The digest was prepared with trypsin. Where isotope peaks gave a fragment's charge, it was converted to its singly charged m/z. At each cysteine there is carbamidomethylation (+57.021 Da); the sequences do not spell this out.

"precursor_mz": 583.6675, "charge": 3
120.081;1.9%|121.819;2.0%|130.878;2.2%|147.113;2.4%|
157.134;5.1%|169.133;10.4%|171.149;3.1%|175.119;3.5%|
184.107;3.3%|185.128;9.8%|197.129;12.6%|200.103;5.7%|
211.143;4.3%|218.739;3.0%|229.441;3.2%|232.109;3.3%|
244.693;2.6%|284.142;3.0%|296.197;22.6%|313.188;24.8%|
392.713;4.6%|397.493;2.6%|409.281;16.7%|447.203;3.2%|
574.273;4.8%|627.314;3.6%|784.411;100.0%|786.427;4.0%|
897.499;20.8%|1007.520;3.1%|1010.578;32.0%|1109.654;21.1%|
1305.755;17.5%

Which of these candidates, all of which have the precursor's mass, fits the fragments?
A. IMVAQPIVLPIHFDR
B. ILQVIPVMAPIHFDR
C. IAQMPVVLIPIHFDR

The answer is C.

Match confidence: secure, 99%
Assigned peaks:
784.411,y6
1010.578,y8
313.188,b3
296.197,internal PVV
1109.654,y9
897.499,y7
1305.755,y11
409.281,internal PVVL
197.129,internal PV
169.133,internal PV-CO
185.128,b2
200.103,internal AQ
157.134,a2
574.273,y4
392.713,y6++
211.143,internal IP
175.119,y1
120.081,immonium F